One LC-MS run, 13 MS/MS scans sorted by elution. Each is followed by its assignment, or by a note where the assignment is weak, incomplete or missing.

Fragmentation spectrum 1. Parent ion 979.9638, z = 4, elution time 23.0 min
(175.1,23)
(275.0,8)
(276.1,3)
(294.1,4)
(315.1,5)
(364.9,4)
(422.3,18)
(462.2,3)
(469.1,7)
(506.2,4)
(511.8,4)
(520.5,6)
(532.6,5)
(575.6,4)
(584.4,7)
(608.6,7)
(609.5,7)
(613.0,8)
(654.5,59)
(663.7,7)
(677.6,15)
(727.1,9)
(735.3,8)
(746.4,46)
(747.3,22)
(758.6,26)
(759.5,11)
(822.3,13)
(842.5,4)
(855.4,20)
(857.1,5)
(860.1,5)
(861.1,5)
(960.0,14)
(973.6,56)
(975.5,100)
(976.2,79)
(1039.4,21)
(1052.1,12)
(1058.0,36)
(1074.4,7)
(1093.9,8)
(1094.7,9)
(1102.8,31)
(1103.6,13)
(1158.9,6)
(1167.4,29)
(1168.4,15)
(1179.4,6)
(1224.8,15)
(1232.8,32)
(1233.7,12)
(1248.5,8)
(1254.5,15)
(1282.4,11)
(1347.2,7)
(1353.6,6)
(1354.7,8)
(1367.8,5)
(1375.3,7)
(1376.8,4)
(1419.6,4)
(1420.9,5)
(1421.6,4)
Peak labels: 175.1 y1, 469.1 y3, 860.1 y15(2+), 654.5 y17(3+), 1102.8 y20(2+), 735.3 y20(3+), 1232.8 y22(2+), 822.3 y22(3+), 1282.4 y23(2+), 855.4 y23(3+), 1375.3 y25(2+), 960.0 y26(3+), 1058.0 y29(3+), 746.4 b6, 422.3 b7(2+), 1039.4 b9, 520.5 b9(2+), 584.4 b10(2+), 1224.8 b11, 613.0 b11(2+), 1353.6 b12, 677.6 b12(2+), 727.1 b13(2+), 857.1 b15(2+), 1167.4 y21(2+) or b10, 975.5 parent-H2O(4+), 747.3 b6 isotope
Candidates: {"RPQYSNPPVQGEVMEGADNQGAGEQGRPVRQNMYR isolated at M+1": "30%", "RPQYSNPPVQGEVMEGADNQGAGEQGRPVRQN(+0.98)MYR": "15%", "RPQYSNPPVQGEVMEGADNQGAGEQGRPVRQ(+0.98)NMYR": "10%", "RPQYSNPPVQGEVMEGADNQ(+0.98)GAGEQGRPVRQNMYR": "10%"}

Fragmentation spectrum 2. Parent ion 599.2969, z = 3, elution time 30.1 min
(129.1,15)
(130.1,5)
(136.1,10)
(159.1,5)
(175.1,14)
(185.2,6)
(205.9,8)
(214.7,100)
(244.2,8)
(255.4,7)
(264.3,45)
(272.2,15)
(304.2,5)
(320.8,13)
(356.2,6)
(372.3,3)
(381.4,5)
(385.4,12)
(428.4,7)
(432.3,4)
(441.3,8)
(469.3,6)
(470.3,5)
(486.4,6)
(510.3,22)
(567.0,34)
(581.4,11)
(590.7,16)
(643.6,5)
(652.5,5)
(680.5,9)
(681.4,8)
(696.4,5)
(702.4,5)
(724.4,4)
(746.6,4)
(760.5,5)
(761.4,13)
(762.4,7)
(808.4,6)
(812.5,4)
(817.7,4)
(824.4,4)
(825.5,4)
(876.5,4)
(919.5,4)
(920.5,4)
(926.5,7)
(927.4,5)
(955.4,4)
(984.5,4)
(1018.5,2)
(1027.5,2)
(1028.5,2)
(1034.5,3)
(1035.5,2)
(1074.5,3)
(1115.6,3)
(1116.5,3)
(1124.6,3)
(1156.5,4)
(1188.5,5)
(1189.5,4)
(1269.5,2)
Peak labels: 175.1 y1, 428.4 y3, 214.7 y3(2+), 264.3 y4(2+), 320.8 y5(2+), 385.4 y6(2+), 356.2 b3, 469.3 b4, 761.4 b6, 381.4 b6(2+), 876.5 b7, 1027.5 b8, 1156.5 b9, 1269.5 b10, 1018.5 y8-NH3, 590.7 y9-H2O(2+), 581.4 b5-NH3, 724.4 b12-H2O(2+), 441.3 a4, 136.1 immonium Y, 762.4 b6 isotope
Candidates: {"AQRIEYDC(+47.98)ELVPRR": "90%"}
Mods: trioxidation on C8 | Elemental formula: C74H122N24O26S | Calculated mass: 1794.8683 Da | Intensity explained: 52% | Protein: Protein RCC2 (Rcc2, Q8BK67) | Protein's organism: Mus musculus | Order taken from the database: A1-R3, E5-Y6, P12-R13

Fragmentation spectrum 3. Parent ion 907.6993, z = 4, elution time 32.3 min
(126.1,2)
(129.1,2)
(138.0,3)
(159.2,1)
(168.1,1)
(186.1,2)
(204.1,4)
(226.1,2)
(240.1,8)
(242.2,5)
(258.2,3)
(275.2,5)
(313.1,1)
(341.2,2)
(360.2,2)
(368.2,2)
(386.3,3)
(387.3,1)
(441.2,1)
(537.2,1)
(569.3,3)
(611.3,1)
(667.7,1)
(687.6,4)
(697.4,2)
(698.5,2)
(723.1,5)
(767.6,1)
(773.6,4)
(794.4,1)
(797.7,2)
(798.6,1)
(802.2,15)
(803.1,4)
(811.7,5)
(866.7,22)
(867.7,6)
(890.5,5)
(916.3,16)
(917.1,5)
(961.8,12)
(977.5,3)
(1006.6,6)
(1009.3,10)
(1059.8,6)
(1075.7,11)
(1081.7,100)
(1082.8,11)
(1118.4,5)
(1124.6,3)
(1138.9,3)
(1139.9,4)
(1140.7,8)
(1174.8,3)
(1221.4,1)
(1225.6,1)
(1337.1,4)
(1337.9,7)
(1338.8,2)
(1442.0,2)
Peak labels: 687.6 y14(2+), 723.1 y15(2+), 773.6 y16(2+), 802.2 y17(2+), 866.7 y18(2+), 916.3 y19(2+), 1009.3 y20(2+), 1059.8 y21(2+), 1138.9 y23(2+), 1337.1 y27(2+), 258.2 b3, 386.3 b4, 240.1 b3-H2O, 1124.6 a12, 387.3 b4 isotope
Candidates: {"GSLQPQSGAKPTQASATWVEGTASTRPPSSSTGPGSR isolated at M+1": "30%"}

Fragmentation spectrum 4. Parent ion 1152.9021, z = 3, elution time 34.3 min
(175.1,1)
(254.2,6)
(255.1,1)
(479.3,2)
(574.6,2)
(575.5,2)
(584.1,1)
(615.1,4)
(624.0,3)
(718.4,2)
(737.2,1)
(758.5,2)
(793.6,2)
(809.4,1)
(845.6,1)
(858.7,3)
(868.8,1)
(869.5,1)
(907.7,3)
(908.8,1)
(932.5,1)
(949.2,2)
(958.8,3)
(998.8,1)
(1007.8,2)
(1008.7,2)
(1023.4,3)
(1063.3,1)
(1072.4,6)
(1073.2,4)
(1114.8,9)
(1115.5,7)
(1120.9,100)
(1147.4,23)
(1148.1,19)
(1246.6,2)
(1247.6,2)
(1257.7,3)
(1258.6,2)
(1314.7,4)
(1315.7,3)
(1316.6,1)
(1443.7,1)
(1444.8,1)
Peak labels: 175.1 y1, 758.5 y7, 1314.7 y13, 1443.7 y14, 254.2 b2, 1246.6 b11, 907.7 b16(2+), 1007.8 b18(2+), 479.3 b4-H3PO4, 858.7 b16-H3PO4(2+), 958.8 b18-H3PO4(2+), 1023.4 b19-H3PO4(2+), 1247.6 b11 isotope, 1444.8 y14 isotope
Candidates: {"RPRS(+79.97)PGSNSKVPEIEVTVEGPNNSSPQTSAVR": "70%", "RPRSPGS(+79.97)NSKVPEIEVTVEGPNNSSPQTSAVR": "10%", "RPRSPGSNS(+79.97)KVPEIEVTVEGPNNSSPQTSAVR": "5%"}
Protein: General transcription factor II-I (Gtf2i, Q9ESZ8) | Protein's organism: Mus musculus

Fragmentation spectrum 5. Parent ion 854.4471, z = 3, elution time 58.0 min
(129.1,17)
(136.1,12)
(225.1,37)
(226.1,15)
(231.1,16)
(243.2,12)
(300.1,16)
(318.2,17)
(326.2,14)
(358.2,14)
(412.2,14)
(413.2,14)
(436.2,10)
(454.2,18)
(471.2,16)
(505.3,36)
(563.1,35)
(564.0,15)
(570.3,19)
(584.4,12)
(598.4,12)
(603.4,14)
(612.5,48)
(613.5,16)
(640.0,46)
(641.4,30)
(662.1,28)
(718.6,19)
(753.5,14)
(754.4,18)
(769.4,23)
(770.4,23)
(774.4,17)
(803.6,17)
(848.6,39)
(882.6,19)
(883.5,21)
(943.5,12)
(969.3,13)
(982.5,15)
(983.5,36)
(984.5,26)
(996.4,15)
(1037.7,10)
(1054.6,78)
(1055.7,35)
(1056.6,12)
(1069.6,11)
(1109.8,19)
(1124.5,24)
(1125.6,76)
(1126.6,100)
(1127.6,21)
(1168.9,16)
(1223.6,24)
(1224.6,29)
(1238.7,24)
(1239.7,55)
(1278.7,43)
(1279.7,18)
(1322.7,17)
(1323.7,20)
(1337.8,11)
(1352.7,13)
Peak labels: 412.2 y3, 570.3 y5, 641.4 y6, 770.4 y7, 883.5 y8, 984.5 y9, 1126.6 y11, 1239.7 y12, 1054.6 y20(2+), 225.1 b2, 326.2 b3, 454.2 b4, 1124.5 b10, 563.1 b10(2+), 1223.6 b11, 612.5 b11(2+), 1322.7 b12, 662.1 b12(2+), 718.6 b13(2+), 996.4 b19(2+), 436.2 b4-H2O, 1127.6 y11 isotope
Candidates: {"SHTQPITTEEVVIAATLQ(+0.98)ASAHQK": "85%"}
Mods: deamidation on Q18 | Elemental formula: C110H181N31O39 | Calculated mass: 2560.3133 Da | Intensity explained: 44% | Order taken from the database: S1-H2, P5-E10, S20-A21, H22-K24

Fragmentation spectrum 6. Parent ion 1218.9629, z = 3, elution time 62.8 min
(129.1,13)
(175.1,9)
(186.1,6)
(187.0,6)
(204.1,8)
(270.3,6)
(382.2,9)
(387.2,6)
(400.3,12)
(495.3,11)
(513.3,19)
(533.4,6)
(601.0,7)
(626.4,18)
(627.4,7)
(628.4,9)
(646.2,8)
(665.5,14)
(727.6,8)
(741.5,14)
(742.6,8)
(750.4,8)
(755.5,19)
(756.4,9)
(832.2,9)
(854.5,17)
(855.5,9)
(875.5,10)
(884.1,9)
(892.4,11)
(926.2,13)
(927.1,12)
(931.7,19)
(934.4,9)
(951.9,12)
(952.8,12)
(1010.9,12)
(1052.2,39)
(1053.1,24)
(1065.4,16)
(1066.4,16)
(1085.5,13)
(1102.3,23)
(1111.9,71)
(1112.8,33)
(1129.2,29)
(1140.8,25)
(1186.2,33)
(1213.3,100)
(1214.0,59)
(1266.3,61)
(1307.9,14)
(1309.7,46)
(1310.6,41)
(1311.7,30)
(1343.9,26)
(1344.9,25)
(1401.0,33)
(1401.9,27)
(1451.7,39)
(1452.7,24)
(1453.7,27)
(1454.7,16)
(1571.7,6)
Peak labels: 175.1 y1, 533.4 y4, 601.0 y12(2+), 665.5 y13(2+), 750.4 y15(2+), 1052.2 y20(2+), 1343.9 y26(2+), 1401.0 y27(2+), 1010.9 y29(3+), 1571.7 y30(2+), 1186.2 y34(3+), 400.3 b4, 513.3 b5, 626.4 b6, 755.5 b7, 854.5 b8, 1309.7 b13, 382.2 b4-H2O, 495.3 b5-H2O, 129.1 a2, 727.6 a7, 951.9 y18(2+) or b27(3+), 1213.3 parent-H2O(3+), 627.4 b6 isotope, 756.4 b7 isotope, 855.5 b8 isotope, 1310.6 b13 isotope
Candidates: {"VGDKLLEVN(+0.98)GVALQDAEHHEAVEALRGAGAAVQMR": "65%", "VGDKLLEVNGVALQ(+0.98)DAEHHEAVEALRGAGAAVQMR": "10%", "VGDKLLEVNGVALQDAEHHEAVEALRGAGAAVQMR isolated at M+1": "5%"}
Protein: Protein scribble homolog (Scrib, Q80U72) | Protein's organism: Mus musculus

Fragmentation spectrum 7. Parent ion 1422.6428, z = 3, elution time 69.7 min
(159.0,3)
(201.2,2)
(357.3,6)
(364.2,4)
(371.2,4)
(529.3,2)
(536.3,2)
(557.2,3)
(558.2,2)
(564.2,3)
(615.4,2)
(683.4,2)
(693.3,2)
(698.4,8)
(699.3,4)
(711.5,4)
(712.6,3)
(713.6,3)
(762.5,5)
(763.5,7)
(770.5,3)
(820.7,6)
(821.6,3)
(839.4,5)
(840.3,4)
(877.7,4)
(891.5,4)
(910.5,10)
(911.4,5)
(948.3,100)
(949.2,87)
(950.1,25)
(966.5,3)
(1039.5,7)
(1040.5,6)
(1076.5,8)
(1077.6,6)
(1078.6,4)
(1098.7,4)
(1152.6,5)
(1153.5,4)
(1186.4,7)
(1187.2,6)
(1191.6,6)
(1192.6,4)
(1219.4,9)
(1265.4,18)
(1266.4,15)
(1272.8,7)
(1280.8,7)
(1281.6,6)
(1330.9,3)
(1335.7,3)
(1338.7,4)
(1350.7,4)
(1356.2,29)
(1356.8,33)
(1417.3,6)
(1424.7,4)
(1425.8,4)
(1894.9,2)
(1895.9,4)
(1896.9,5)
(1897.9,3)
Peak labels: 536.3 y5, 1219.4 y23(2+), 1356.2 y37(3+), 201.2 b2, 564.2 b5, 711.5 b6, 839.4 b7, 910.5 b8, 1039.5 b9, 1356.8 b12, 159.0 y1-NH3, 693.3 b6-H2O, 1338.7 b12-H2O, 1076.5 y30(3+) or b30(3+)
Candidates: {"SLPEHFQAEPYGLEDDTRSLAADDEGGPDLEPDYSTATR(+0.98)": "30%"}

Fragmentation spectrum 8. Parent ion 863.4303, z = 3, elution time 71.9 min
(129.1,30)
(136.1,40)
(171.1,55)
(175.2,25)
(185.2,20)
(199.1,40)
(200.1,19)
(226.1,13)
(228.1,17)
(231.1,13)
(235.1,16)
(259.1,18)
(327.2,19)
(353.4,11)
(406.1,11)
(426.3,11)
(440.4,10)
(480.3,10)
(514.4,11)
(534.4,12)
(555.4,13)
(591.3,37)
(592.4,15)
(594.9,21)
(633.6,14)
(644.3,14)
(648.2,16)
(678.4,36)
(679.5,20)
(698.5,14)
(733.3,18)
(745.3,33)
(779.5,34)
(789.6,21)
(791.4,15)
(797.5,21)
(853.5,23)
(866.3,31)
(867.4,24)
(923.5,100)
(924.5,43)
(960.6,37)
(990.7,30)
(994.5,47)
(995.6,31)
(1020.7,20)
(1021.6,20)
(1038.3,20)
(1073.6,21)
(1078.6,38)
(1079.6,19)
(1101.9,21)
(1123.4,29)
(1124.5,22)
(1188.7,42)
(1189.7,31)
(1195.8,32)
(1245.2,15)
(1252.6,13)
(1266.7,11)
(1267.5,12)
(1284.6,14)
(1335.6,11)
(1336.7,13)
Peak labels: 534.4 y5, 591.3 y6, 678.4 y7, 779.5 y8, 866.3 y9, 923.5 y10, 994.5 y11, 1123.4 y12, 1252.6 y13, 199.1 b2, 327.2 b4, 426.3 b5, 789.6 b8, 960.6 b10, 1073.6 b11, 1188.7 b12, 594.9 b12(2+), 1335.6 b13, 733.3 b14(2+), 797.5 b15(2+), 129.1 y1-H2O, 171.1 a2, 592.4 y6 isotope, 679.5 y7 isotope, 924.5 y10 isotope, 995.6 y11 isotope, 1124.5 y12 isotope, 1189.7 b12 isotope
Candidates: {"VVAGVLHLGNIDFEEAGSTSGGCNLK isolated at M+1": "85%"}
Mods: none | Elemental formula: C111H179N31O38S | Calculated mass: 2586.2748 Da | Intensity explained: 56% | Protein: Unconventional myosin-VI (Myo6, Q64331) | Protein's organism: Mus musculus | Order taken from the database: A3-G4, L6-L8, G9-N10, G22-K26

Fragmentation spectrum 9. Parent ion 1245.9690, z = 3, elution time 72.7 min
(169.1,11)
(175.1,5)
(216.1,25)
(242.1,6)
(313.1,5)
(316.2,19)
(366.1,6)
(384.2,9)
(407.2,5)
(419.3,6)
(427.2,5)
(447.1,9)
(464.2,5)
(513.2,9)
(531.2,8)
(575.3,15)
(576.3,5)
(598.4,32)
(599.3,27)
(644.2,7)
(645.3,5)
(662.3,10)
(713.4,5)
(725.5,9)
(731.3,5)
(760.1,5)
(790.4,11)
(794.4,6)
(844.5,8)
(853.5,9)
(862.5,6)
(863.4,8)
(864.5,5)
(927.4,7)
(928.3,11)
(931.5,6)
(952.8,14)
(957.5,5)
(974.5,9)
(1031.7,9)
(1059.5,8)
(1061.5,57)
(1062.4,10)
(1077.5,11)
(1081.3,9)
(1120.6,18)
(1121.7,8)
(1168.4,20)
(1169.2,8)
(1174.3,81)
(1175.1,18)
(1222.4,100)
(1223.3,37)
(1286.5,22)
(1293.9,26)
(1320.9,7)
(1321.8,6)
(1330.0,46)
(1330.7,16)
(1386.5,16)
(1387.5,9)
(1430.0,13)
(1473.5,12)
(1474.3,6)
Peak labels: 725.5 y6, 853.5 y7, 427.2 y7(2+), 1120.6 y10, 760.1 y13(2+), 974.5 y18(2+), 1222.4 y23(2+), 1286.5 y24(2+), 1330.0 y25(2+), 1386.5 y26(2+), 1430.0 y27(2+), 1473.5 y28(2+), 216.1 b2, 313.1 b3, 384.2 b4, 531.2 b5, 662.3 b6, 790.4 b7, 1077.5 b10, 1320.9 y25-H2O(2+), 366.1 b4-H2O, 513.2 b5-H2O, 1059.5 b10-H2O, 957.5 b19-H2O(2+), 1121.7 y10 isotope
Candidates: {"SQPAFMQSSLSQPSVVLSGTAIHNFPAVQHQELAK isolated at M+1": "30%", "SQPAFMQSSLSQPSVVLSGTAIHN(+0.98)FPAVQHQELAK": "25%", "SQPAFMQSSLSQ(+0.98)PSVVLSGTAIHNFPAVQHQELAK": "25%"}
Protein: Protein PRRC2C (Prrc2c, Q3TLH4) | Protein's organism: Mus musculus

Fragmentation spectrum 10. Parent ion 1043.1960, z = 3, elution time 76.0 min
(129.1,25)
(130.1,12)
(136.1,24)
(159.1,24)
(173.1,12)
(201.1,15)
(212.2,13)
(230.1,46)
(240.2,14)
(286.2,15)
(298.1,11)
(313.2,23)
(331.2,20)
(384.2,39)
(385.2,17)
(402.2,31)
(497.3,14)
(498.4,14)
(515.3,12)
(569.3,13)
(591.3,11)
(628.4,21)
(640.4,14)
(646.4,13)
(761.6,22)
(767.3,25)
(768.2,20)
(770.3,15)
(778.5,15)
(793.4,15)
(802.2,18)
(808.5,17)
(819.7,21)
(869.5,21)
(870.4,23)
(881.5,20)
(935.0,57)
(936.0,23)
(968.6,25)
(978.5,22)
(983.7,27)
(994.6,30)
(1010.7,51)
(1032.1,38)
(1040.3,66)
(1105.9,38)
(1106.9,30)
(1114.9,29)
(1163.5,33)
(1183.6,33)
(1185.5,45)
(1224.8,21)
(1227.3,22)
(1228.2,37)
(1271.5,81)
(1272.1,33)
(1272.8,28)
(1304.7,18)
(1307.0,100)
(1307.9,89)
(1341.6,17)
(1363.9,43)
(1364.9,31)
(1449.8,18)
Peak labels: 640.4 y5, 870.4 y7, 983.7 y8, 1224.8 y10, 935.0 y16(2+), 1040.3 y18(2+), 1105.9 y19(2+), 1163.5 y20(2+), 1228.2 y21(2+), 1271.5 y22(2+), 1307.0 y23(2+), 1363.9 y24(2+), 1449.8 y26(2+), 230.1 b2, 331.2 b3, 402.2 b4, 515.3 b5, 994.6 b27(3+), 129.1 y1-H2O, 212.2 b2-H2O, 313.2 b3-H2O, 384.2 b4-H2O, 497.3 b5-H2O, 569.3 b6-NH3
Candidates: {"TQTAIASEDMPNTLTEAEKLLTQ(+0.98)HENIK": "75%", "TQTAIASEDMPNTLTEAEKLLTQHEN(+0.98)IK": "15%"}
Protein: Spectrin beta chain, non-erythrocytic 1 (Sptbn1, Q62261) | Protein's organism: Mus musculus

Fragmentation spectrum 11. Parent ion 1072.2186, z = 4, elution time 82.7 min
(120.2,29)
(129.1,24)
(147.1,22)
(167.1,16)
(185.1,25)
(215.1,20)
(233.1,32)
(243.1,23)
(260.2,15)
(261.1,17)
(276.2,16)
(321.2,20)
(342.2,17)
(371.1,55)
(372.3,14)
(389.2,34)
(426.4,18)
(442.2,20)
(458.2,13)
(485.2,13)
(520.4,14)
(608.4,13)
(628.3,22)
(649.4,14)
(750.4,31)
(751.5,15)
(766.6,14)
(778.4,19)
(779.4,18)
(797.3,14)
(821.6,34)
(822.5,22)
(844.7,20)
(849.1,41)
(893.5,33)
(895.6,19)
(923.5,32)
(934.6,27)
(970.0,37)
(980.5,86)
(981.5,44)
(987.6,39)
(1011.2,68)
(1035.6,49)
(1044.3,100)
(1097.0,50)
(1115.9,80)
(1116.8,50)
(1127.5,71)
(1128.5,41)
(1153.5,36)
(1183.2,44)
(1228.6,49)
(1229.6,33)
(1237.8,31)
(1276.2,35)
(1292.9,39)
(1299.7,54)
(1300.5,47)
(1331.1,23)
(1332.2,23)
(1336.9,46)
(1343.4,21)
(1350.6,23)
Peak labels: 147.1 y1, 276.2 y2, 520.4 y4, 649.4 y5, 778.4 y6, 893.5 y7, 980.5 y8, 1127.5 y9, 1228.6 y10, 970.0 y25(3+), 1237.8 y32(3+), 1276.2 y33(3+), 261.1 b2, 129.1 y1-H2O, 243.1 b2-H2O, 371.1 b3-H2O, 442.2 b4-H2O, 233.1 a2, 389.2 b3 or y3, 1299.7 y34(3+) or b34(3+), 120.2 immonium F, 981.5 y8 isotope, 1128.5 y9 isotope, 1229.6 y10 isotope
Candidates: {"EMQADDELLHPVGPDDKITETEEDSDFTFSDEEMLEK isolated at M+1": "98%"}
Mods: none | Elemental formula: C181H274N42O74S2 | Calculated mass: 4283.8410 Da | Intensity explained: 40% | Protein: Serine/threonine-protein kinase RIO2 (Riok2, Q9CQS5) | Protein's organism: Mus musculus | Order taken from the database: E1-M2, Q3-A4, D6-V12, G13-F27, M34-L35

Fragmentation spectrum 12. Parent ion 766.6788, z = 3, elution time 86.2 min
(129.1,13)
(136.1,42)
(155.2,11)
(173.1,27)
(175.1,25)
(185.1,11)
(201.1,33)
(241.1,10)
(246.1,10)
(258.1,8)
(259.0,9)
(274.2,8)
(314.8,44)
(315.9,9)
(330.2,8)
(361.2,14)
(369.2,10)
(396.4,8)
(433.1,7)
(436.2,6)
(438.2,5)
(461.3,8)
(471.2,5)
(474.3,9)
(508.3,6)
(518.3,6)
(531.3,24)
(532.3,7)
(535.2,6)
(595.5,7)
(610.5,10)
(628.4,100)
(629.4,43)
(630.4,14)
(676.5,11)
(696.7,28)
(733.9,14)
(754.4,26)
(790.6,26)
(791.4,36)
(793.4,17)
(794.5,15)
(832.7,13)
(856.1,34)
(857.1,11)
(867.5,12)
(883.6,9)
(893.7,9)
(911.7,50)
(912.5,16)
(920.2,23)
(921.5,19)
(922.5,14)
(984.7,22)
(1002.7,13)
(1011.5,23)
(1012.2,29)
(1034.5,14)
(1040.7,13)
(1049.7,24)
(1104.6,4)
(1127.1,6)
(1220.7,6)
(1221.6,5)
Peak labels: 175.1 y1, 246.1 y2, 436.2 y4, 535.2 y5, 793.4 y7, 921.5 y8, 461.3 y8(2+), 1034.5 y9, 1220.7 y10, 676.5 y11(2+), 733.9 y12(2+), 790.6 y13(2+), 856.1 y14(2+), 920.2 y15(2+), 984.7 y16(2+), 201.1 b2, 330.2 b3, 1104.6 y18-H2O(2+), 173.1 a2, 922.5 y8 isotope, 1221.6 y10 isotope
Candidates: {"AEEEQMLDMWIKEEVCSAR isolated at M+1": "90%", "AEEEQ(+0.98)MLDMWIKEEVCSAR": "10%"}
Mods: none | Elemental formula: C96H153N25O34S3 | Calculated mass: 2296.0174 Da | Intensity explained: 30% | Protein: Unconventional myosin-X (Myo10, F8VQB6) | Protein's organism: Mus musculus | Order taken from the database: A1-E2, C16-S17

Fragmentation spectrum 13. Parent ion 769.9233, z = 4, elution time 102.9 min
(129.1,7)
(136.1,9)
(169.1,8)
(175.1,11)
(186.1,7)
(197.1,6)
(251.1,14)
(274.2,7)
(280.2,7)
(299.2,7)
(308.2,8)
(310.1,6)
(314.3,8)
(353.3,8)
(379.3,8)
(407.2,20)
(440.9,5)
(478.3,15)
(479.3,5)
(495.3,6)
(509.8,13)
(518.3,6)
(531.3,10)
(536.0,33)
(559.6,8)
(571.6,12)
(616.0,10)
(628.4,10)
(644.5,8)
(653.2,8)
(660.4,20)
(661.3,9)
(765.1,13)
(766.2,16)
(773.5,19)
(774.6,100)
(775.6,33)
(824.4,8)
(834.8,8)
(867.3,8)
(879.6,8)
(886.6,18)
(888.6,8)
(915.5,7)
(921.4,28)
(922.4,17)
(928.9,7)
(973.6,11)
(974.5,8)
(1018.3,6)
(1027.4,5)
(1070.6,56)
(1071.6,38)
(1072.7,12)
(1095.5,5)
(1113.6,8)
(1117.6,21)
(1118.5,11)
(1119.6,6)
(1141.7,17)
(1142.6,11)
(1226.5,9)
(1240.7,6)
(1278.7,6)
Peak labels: 175.1 y1, 274.2 y2, 531.3 y4, 660.4 y5, 773.5 y6, 886.6 y7, 973.6 y8, 1070.6 y9, 536.0 y9(2+), 1141.7 y10, 571.6 y10(2+), 1240.7 y11, 774.6 y14(2+), 251.1 b2, 518.3 b5, 921.4 b9, 509.8 b10(2+), 1117.6 b11, 616.0 b12(2+), 644.5 b13(2+), 765.1 b15(2+), 1095.5 b22(2+), 628.4 b6-H2O, 661.3 y5 isotope, 922.4 b9 isotope, 974.5 y8 isotope, 1071.6 y9 isotope, 1118.5 b11 isotope, 1142.6 y10 isotope
Candidates: {"LHPAVQDGCPVLGQLPPLVAPSLLEQEVR isolated at M+1": "99%"}
Mods: none | Elemental formula: C138H227N37O40S | Calculated mass: 3074.6587 Da | Intensity explained: 63% | Protein: MISP family member 3 (Misp3, A0A087WQ89) | Protein's organism: Mus musculus | Order taken from the database: L1-H2, P3-V5, Q6-C9, Q14-L15, P16-L18, Q26-E27

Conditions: Biological source: Mus musculus. Sample details: strain: TX1072 female embryonic stem cell line or derived clone; material: embryonic stem cell nuclear extract; extract: anti-FLAG immunoprecipitation, on-bead digest. Peptides were produced with trypsin as the protease. Which instrument and fragmentation? Orbitrap Fusion and HCD. MS2 resolution: low (0.5 m/z tolerance).